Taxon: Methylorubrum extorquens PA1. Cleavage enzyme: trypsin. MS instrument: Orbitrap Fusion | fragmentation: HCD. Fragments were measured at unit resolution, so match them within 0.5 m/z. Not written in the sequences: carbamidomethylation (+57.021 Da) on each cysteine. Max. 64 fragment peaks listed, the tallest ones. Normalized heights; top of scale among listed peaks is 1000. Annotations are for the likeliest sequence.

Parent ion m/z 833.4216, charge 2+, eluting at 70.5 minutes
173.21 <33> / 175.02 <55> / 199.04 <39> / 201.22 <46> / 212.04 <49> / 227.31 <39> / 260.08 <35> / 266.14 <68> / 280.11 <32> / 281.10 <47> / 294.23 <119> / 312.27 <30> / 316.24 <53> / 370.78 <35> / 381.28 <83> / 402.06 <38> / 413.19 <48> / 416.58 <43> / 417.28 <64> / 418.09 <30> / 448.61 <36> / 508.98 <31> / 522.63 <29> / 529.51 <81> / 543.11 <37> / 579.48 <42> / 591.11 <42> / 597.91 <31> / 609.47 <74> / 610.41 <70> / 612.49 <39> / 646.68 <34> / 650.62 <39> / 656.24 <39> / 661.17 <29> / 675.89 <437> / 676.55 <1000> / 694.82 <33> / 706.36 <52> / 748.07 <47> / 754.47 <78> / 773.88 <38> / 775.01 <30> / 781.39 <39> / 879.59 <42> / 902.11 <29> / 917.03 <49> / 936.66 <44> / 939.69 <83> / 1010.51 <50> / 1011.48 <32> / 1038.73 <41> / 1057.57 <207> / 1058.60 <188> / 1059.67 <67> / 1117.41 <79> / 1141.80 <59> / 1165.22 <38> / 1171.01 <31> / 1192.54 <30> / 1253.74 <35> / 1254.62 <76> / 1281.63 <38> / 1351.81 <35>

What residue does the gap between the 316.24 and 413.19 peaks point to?
Peak-to-peak difference 96.95; matches proline (P), residue mass 97.05.

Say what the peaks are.
175.02 = y1 +R, 417.28 = y3 +LE, 1057.57 = y9, 529.51 = y9++, 1253.74 = y11 +PV, 675.89 = y12++ +P, 201.22 = b2 +SL, 316.24 = b3 +D, 413.19 = b4 +P, 609.47 = b6 +PV, 706.36 = b7 +P, 173.21 = a2

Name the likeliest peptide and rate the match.
SLDPPVPEADIDLER
Confidence in the match: confident

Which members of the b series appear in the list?
b2, b3, b4, b6 and b7.